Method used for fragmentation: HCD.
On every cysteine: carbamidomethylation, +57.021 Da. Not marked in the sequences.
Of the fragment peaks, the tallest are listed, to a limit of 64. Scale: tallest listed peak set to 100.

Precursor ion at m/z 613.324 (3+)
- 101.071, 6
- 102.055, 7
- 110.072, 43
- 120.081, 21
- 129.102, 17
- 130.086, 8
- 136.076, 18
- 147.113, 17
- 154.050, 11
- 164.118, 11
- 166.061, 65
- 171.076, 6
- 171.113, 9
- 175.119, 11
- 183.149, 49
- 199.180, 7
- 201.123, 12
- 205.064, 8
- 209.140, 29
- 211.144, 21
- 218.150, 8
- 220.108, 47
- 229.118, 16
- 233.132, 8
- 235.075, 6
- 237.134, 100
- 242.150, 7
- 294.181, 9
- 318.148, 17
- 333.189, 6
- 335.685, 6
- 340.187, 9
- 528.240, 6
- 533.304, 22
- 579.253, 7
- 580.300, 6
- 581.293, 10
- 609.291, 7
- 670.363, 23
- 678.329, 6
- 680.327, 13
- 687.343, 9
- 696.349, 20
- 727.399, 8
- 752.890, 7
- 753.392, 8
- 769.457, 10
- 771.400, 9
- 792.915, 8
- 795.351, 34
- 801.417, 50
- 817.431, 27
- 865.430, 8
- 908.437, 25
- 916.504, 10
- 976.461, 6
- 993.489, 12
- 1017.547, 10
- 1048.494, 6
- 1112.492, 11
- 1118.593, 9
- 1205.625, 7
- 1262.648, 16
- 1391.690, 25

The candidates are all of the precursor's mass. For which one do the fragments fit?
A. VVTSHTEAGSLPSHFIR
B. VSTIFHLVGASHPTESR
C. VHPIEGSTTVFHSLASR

Answer: C, VHPIEGSTTVFHSLASR. How many b and y ions match? 1 for A, 1 for B and 17 for C.

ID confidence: 0.99
Annotation: {"237.134": "b2", "801.417": "y15(2+)", "183.149": "internal-PI-CO", "110.072": "immonium H", "209.140": "a2", "817.431": "y7", "1391.690": "y13", "670.363": "y6", "533.304": "y5", "211.144": "internal-PI", "120.081": "immonium F", "696.349": "y13(2+)", "1262.648": "y12", "201.123": "internal-TV", "175.119": "y1", "916.504": "y8", "1017.547": "y9", "687.343": "y13-H2O(2+)", "1118.593": "y10", "340.187": "internal-PIE", "753.392": "b14(2+)", "752.890": "y14(2+)", "102.055": "immonium E", "1205.625": "y11", "580.300": "y16(3+)", "335.685": "y6(2+)", "333.189": "y3"}